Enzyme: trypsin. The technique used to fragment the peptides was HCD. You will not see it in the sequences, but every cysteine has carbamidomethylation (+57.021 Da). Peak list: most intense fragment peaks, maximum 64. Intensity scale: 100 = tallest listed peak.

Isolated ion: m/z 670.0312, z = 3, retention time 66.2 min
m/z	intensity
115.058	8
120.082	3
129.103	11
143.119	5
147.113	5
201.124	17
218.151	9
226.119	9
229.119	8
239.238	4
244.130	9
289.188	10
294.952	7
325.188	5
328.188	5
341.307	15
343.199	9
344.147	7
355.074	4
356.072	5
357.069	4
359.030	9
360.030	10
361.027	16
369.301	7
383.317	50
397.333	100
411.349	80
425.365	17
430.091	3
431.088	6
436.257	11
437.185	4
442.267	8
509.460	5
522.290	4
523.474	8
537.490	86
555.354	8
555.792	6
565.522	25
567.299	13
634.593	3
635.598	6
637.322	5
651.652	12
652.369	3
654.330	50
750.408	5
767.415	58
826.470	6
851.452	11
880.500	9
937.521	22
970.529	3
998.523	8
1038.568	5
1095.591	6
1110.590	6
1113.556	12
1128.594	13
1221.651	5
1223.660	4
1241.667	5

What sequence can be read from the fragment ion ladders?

The precursor at m/z 670.0312 with charge 3+ has a neutral mass of 2007.072 Da.

y series, read from the C-terminus, beginning at water plus a proton (19.018):
y1 147.113: +128.095 = K
y2 218.151: +71.038 = A
y3 289.188: +71.037 = A
y4 436.257: +147.069 = F
y5 567.299: +131.042 = M
y6 654.330: +87.031 = S
y7 767.415: +113.085 = L/I
y8 880.500: +113.085 = L/I
y9 937.521: +57.021 = G
y10 1038.568: +101.047 = T
y11 1095.591: +57.023 = G
Interval from the last y ion to the full peptide (MH+): 912.49 = a gap (residues unknown)

b series read N-terminus first; origin at a proton (1.007):
b2 244.130: +243.123 = possibly D + K, or R + S (order not shown)
b3 343.199: +99.069 = V
b4 442.267: +99.068 = V
b5 555.354: +113.087 = L/I
b ion 826.470: +271.116 = possibly D + R (order not shown)
b ion 970.529: +144.059 = possibly G + S (order not shown)
b ion 1128.594: +158.065 = possibly A + S, or G + T (order not shown)
b ion 1241.667: +113.073 = L/I

b 826.470 plus y 1095.591 differs from the neutral mass plus two protons by 87.03 = S

That gives {243.123}VVL{271.116}SGTGLLSMFAAK; these steps do not settle the rest. L stands for leucine or isoleucine, which have the same mass.

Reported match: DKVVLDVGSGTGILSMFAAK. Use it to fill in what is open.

243.123 Da is DK, whose residues add up to 243.122.
271.116 Da is DVG, whose residues add up to 271.117.
The peptide's calculated mass is 2007.071 Da.

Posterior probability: 99%
Assignments: y1 147.113; y2 218.151; y3 289.188; y4 436.257; y5 567.299; y6 654.330; y7 767.415; y8 880.500; y9 937.521; y10 1038.568; y11 1095.591; b2 244.130; b3 343.199; b4 442.267; b5 555.354; b8 826.470; b10 970.529; b12 1128.594; b13 1241.667; y1-18 129.103; y2-17 201.124; b2-18 226.119; b3-18 325.188; b6-18 652.369; b12-18 1110.590; b12-18(2+) 555.792; b13-18 1223.660; b17-18(2+) 851.452; VLD internal 328.188; SMFA internal 437.185; immonium F 120.082